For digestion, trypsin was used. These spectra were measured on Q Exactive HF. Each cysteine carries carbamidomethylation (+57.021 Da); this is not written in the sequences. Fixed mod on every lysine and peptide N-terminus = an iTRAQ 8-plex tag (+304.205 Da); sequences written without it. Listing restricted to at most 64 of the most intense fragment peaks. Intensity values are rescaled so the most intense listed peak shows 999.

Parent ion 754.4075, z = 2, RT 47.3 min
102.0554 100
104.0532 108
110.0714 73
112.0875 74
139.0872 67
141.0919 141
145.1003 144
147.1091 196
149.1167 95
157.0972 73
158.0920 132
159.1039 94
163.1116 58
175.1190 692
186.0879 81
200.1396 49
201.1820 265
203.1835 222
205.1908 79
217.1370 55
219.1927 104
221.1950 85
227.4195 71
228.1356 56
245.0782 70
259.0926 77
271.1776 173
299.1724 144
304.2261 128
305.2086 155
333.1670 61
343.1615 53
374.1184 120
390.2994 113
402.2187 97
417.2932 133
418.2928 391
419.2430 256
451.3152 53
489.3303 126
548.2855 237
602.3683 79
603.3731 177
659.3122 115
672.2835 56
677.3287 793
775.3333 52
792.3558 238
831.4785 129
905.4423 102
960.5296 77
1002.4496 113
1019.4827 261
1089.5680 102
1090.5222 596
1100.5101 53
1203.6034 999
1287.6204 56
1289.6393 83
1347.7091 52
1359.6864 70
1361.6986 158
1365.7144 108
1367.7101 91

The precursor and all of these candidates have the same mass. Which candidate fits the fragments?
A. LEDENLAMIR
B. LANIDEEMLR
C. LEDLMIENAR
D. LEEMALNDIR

It is B, LANIDEEMLR. b and y ions with a match: 7 for A, 14 for B, 3 for C and 3 for D.

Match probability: 99%
Peak annotations: y1 (175.1190), y3 (419.2430), y4 (548.2855), y5 (677.3287), y6 (792.3558), y7 (905.4423), y8 (1019.4827), y9 (1090.5222), b1 (418.2928), b2 (489.3303), b3 (603.3731), b5 (831.4785), b6 (960.5296), b7 (1089.5680), y1-NH3 (158.0920), y2-NH3 (271.1776), y3-NH3 (402.2187), y5-H2O (659.3122), y6-NH3 (775.3333), y8-NH3 (1002.4496), b8-NH3 (1203.6034), a1 (390.2994), int AN (186.0879), int NI-CO (200.1396), int NI (228.1356), int DE (245.0782), int EE (259.0926), int ANI (299.1724), int NID (343.1615), int DEE (374.1184), Imm-E (102.0554), Imm-M (104.0532), Imm-R-NH3 (112.0875)